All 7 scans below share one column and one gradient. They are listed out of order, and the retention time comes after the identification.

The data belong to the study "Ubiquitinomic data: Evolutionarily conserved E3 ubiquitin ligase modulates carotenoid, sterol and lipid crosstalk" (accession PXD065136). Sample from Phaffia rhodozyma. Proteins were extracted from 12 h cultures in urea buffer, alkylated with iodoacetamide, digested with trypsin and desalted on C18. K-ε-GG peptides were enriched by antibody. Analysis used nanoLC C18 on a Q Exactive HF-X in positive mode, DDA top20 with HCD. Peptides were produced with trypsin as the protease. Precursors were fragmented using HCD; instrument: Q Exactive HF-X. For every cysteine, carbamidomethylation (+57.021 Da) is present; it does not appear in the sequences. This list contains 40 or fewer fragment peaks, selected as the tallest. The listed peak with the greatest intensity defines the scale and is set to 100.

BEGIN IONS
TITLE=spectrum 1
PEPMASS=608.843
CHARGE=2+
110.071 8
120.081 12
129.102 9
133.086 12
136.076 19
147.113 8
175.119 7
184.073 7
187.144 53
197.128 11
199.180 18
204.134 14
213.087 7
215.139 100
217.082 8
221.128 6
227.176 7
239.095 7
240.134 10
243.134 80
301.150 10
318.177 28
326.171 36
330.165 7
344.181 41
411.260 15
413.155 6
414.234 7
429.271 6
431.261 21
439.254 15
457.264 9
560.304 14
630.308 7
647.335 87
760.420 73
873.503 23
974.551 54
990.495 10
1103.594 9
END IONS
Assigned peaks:
y1 +K: 147.113
y2 +G: 204.134
y3 +N: 318.177
y4 +L: 431.261
y5 +E: 560.304
y6 +S: 647.335
y7 +I: 760.420
y8 +L: 873.503
y9 +T: 974.551
y10 +E: 1103.594
b2 +LE: 243.134
b3 +T: 344.181
b4 +L: 457.264
y1-H2O: 129.102
y3-NH3: 301.150
y4-NH3: 414.234
y6-NH3: 630.308
b3-H2O: 326.171
b4-H2O: 439.254
a2: 215.139
a4: 429.271
internal LI-CO: 199.180
internal SE: 217.082
internal LI: 227.176
internal ISE: 330.165
Ranked matches:
  LETLISELNGK (confidence 0.99)
Elution time: 81.5 minutes

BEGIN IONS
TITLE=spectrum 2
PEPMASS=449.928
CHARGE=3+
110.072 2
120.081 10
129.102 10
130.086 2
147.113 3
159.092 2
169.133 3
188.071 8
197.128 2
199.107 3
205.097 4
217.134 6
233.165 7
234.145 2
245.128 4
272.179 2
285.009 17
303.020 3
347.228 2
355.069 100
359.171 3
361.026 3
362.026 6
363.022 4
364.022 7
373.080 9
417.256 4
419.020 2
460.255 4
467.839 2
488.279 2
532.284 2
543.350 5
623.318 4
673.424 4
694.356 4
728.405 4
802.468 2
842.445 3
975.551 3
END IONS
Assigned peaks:
y1 +K: 147.113
y2 +S: 234.145
y3 +L: 347.228
y5 +PV: 543.350
y5++: 272.179
y9: 975.551
y9++: 488.279
y1-H2O: 129.102
y1-NH3: 130.086
a2: 217.134
F immonium: 120.081
Ranked matches:
  IMKPFSTPVLSK (confidence 0.99)
Elution time: 64.6 minutes

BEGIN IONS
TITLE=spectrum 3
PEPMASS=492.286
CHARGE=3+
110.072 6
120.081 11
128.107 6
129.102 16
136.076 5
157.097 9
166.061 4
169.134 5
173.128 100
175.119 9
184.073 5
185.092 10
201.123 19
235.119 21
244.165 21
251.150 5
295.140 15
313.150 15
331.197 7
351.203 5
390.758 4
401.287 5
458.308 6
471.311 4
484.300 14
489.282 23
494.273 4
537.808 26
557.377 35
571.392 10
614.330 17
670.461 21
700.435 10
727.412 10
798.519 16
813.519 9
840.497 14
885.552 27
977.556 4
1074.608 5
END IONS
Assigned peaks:
y2 +PK: 244.165
y3 +S: 331.197
y5 +PW: 614.330
y6 +L: 727.412
y7 +L: 840.497
y8 +H: 977.556
y8++: 489.282
y9 +P: 1074.608
y9++: 537.808
b2 +SI: 201.123
y1-H2O: 129.102
y3-H2O++: 157.097
a2: 173.128
internal SP: 185.092
internal PH: 235.119
internal HL: 251.150
H immonium: 110.072
Ranked matches:
  SIVTPHLLPWSPK (confidence 0.99)
Elution time: 84.0 minutes

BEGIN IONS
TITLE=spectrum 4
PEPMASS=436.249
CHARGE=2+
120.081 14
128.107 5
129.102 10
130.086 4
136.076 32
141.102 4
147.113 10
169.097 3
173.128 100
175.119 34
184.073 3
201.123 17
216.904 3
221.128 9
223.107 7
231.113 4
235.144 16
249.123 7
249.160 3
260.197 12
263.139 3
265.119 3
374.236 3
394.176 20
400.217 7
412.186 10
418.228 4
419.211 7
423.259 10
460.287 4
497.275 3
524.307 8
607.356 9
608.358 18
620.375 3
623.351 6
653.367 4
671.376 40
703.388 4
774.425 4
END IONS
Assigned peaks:
y1 +K: 147.113
y2 +L: 260.197
y3 +Y: 423.259
y4 +T: 524.307
y5 +F: 671.376
b2 +TV: 201.123
y1-H2O: 129.102
y1-NH3: 130.086
y5-H2O: 653.367
a2: 173.128
internal FT-CO: 221.128
internal FT-H2O: 231.113
internal FT: 249.123
internal TY: 265.119
internal FTY-H2O: 394.176
internal FTY: 412.186
F immonium: 120.081
Y immonium: 136.076
Ranked matches:
  TVFTYLK (confidence 0.99)
Elution time: 64.2 minutes

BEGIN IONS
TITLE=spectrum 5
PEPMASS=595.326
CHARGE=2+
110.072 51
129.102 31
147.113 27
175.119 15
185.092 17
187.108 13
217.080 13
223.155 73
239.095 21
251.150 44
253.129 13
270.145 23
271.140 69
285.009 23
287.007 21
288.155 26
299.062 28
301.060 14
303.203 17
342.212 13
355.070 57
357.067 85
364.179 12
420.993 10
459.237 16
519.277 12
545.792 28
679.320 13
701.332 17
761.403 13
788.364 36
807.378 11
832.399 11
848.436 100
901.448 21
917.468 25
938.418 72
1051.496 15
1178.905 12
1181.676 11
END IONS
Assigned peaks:
y1 +K: 147.113
y3 +GV: 303.203
y5 +SE: 519.277
y7 +IE: 761.403
y8 +S: 848.436
y9++ +K(+114.04): 545.792
b2 +VK(+114.04): 342.212
y1-H2O: 129.102
Ranked matches:
  VK(+114.04)SIESEGVK (confidence 0.99)
Probably mixed in: SSILSSSHSAGR (2+, m/z 594.80): y1 175.119, b3 288.155, y7 701.332, y8 788.364, y9 901.448
Elution time: 18.2 minutes

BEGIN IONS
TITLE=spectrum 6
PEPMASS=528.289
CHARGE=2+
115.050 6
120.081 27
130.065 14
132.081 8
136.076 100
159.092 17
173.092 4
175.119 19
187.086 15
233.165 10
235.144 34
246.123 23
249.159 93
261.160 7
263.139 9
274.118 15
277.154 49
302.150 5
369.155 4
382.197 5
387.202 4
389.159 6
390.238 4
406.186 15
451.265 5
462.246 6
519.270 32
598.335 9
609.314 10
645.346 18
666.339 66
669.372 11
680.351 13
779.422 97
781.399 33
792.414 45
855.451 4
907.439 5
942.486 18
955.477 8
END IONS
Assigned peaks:
y1 +R: 175.119
y3 +CA: 406.186
y4 +L: 519.270
y5 +F: 666.339
y6 +L: 779.422
y7 +Y: 942.486
b2 +LY: 277.154
b3 +L: 390.238
y3-NH3: 389.159
b6-H2O: 792.414
a2: 249.159
internal LF-CO: 233.165
internal LF: 261.160
F immonium: 120.081
Y immonium: 136.076
Ranked matches:
  LYLFLCAR (confidence 0.99)
Probably mixed in: SWTAFWTR (2+, m/z 527.76): b2 274.118, y3 462.246, y4 609.314, y5 680.351, y6 781.399
Elution time: 85.7 minutes

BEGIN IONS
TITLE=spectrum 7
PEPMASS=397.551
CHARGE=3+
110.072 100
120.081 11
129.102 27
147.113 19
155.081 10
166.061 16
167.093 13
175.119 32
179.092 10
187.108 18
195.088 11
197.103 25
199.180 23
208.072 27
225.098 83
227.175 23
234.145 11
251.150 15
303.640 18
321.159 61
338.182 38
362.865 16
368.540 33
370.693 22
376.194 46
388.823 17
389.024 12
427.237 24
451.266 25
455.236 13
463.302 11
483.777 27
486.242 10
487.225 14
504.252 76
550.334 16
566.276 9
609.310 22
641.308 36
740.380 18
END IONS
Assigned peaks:
y1 +R: 175.119
y3 +SN: 376.194
y4 +Q: 504.252
y5 +H: 641.308
y5++: 321.159
y6 +V: 740.380
y6++: 370.693
y7++ +L: 427.237
y8++ +L: 483.777
y9+++ +H: 368.540
b2 +SH: 225.098
b3 +L: 338.182
b4 +L: 451.266
b5 +V: 550.334
y4-H2O: 486.242
y4-NH3: 487.225
a2: 197.103
internal LL-CO: 199.180
internal LL: 227.175
internal HL: 251.150
internal HLLV: 463.302
H immonium: 110.072
Ranked matches:
  SHLLVHQSNR (confidence 0.99)
Elution time: 9.4 minutes